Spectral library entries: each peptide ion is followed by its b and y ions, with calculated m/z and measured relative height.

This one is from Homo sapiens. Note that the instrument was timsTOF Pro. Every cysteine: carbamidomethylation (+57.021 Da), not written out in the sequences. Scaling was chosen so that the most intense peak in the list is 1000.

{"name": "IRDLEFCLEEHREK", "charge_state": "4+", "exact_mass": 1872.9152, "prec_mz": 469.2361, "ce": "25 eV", "mz": [276.1554,285.1613,385.2194,432.2565,470.7460,498.3035,550.7613,569.3154,624.2955,627.3461,698.3580,774.4145,940.4847,1100.5153], "y": [634,713,594,574,1000,456,673,426,544,356,436,248,485,505], "label": ["y2","y4++","b3","y3","y7++","b4","y8++","y4","y9++","b5","y5","b6","y7","y8"]}

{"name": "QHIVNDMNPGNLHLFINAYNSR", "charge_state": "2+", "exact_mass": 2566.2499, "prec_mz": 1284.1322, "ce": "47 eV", "mz": [266.1248,376.1939,478.2773,592.3202,610.2944,707.3471,724.3373,952.4305,984.4897,1106.5048,1470.6907], "y": [400,748,1000,274,368,137,211,253,116,547,253], "label": ["b2","y3","b4","b5","y5","b6","y6","b8","y8","b10","b13"]}

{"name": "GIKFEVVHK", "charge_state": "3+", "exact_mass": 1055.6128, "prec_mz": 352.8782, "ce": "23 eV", "mz": [241.6579,284.1717,383.2401,446.2762,482.3085,500.3029,575.3188,611.3511,674.3872,758.4196], "y": [530,1000,128,350,342,342,205,94,299,547], "label": ["y4++","y2","y3","b4","y4","y8++","b5","y5","b6","y6"]}

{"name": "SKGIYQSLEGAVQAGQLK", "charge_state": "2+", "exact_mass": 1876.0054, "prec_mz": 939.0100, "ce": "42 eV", "mz": [216.1343,386.2398,388.2554,445.2769,516.3140,549.3031,644.3726,677.3617,743.4410,764.3937,814.4781,871.4996,877.4778,1000.5422,1006.5204,1113.6262,1200.6583,1328.7168,1491.7802], "y": [653,626,707,920,707,720,613,613,813,787,133,1000,533,693,507,147,333,467,133], "label": ["b2","b4","y3","y4","y5","b5","y6","b6","y7","b7","y8","y9","b8","y10","b9","y11","y12","y13","y14"]}